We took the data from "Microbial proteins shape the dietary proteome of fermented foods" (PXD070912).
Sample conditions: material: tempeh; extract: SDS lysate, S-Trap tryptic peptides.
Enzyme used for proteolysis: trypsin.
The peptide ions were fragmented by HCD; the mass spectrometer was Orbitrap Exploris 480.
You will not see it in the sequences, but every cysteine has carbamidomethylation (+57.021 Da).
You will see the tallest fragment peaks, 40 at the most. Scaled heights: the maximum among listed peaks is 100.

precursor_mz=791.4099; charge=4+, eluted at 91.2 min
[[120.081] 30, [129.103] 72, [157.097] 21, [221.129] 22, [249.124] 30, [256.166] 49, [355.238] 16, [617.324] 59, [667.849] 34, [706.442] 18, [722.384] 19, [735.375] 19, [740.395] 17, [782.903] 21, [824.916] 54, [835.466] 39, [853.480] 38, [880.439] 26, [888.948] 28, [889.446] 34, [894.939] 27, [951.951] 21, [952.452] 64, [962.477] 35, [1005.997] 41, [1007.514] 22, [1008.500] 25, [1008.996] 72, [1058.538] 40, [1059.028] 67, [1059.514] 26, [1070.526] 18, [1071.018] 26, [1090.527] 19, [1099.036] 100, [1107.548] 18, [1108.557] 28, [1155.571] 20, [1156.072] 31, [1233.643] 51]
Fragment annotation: y7 (735.375) | y11 (1107.548) | y16++ (824.916) | y17++ (888.948) | y18++ (962.477) | y19++ (1005.997) | y20++ (1070.526) | y21++ (1099.036) | y22++ (1155.571) | b7 (740.395) | b8 (853.480) | y1-H2O (129.103) | y17-NH3++ (880.439) | b7-H2O (722.384) | b8-H2O (835.466) | imm(F) (120.081) | y17++ iso1 (889.446) | y20++ iso1 (1071.018) | y22++ iso1 (1156.072)
Matches:
#1 EQKPLGSIIGESFQGVQEKGSEVMASIGEK: 90%
Formula: C136H224N36O48S
Calculated monoisotopic mass: 3161.5914 Da
Error: +6.0 ppm
Share of listed intensity explained: 48%
Bond coverage: 10 of 29
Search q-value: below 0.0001